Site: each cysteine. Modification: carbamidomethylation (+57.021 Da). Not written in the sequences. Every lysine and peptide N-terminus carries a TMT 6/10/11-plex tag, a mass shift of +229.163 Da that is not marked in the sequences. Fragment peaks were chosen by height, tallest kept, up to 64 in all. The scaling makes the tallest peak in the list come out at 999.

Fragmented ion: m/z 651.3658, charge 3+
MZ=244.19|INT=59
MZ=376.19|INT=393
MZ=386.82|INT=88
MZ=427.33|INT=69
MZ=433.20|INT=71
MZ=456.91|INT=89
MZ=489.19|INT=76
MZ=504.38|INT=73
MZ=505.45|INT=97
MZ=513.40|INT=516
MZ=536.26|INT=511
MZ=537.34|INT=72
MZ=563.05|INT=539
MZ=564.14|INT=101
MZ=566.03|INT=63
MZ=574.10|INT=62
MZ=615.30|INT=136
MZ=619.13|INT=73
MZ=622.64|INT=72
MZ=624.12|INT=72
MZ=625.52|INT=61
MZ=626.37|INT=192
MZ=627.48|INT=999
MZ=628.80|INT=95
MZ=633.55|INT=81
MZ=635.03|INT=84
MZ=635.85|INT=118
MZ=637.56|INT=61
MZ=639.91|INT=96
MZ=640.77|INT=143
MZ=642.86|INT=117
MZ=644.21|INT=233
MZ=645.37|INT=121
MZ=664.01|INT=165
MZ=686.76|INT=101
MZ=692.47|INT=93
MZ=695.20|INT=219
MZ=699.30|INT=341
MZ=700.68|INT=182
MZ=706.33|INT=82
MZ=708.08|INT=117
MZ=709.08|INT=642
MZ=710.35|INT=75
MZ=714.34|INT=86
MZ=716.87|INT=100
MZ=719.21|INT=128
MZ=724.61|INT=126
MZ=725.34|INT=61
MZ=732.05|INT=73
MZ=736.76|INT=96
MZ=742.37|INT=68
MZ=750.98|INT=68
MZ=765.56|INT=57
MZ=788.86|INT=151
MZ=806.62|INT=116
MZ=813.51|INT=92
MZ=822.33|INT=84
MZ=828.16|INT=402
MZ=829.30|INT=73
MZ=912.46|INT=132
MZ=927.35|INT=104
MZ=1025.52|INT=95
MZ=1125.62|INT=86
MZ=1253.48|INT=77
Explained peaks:
y1 +K	376.19
y2 +C	536.26
y3 +Y	699.30
y4 +E	828.16
y5 +V	927.35
y8^2 +MVI	635.85
y9^2 +L	692.47
b6	813.51
b7 +V	912.46
b7^2	456.91
b8 +I	1025.52
b8^2	513.40
b9^2 +V	563.05
b10^2 +E	627.48
b11^2 +Y	709.08
y10-H2O^2	732.05
b8-H2O^2	504.38
b12^2 or y12-H2O^2	788.86
y2 M+1	537.34
y4 M+1	829.30
Matches:
* QGGPLMVIVEYCK [very strong]
Modified residues: only the fixed ones
Chemical formula: C82[13C]8H148N18[15N]2O23S2
Precursor error: +4.0 ppm
Backbone bonds with an ion: 9 of 12
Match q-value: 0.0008
Organism: Homo sapiens
Order not fixed by the main ion series: Q1-P4

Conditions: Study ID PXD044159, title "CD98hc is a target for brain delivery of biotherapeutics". In terms of species, the sample is from Homo sapiens. The digestion used trypsin. The mass spectrometer used was Orbitrap Fusion, with CID as the fragmentation method. Low-resolution MS/MS; allow 0.5 m/z on fragment masses.